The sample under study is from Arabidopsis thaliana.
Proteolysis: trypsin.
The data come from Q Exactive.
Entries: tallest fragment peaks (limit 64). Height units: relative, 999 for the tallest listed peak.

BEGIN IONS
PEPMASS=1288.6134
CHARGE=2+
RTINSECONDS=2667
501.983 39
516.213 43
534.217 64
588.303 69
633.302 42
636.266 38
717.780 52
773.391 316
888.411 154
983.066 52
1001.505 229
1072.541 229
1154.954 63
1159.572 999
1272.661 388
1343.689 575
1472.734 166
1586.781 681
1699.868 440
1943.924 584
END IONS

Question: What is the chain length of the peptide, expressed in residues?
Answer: Number of residues: 24.

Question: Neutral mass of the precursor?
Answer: Result 2575.212 Da; calc: (m/z − 1.00728) × 2.

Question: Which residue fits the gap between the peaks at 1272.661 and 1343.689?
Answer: Subtraction gives 71.028, which matches the residue mass of alanine (A) (71.037).

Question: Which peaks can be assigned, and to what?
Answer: 588.303 = y5, 773.391 = y7 +GQ, 888.411 = y8 +D, 1001.505 = y9 +L, 1072.541 = y10 +A, 1159.572 = y11 +S, 1272.661 = y12 +I, 1343.689 = y13 +A, 1472.734 = y14 +E, 1586.781 = y15 +N, 1699.868 = y16 +L, 1943.924 = y18 +DE, 534.217 = b5, 633.302 = b6 +V, 516.213 = b5-H2O

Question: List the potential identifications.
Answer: VTMSDVDELNEAISALDGQNLEGR - secure, 99%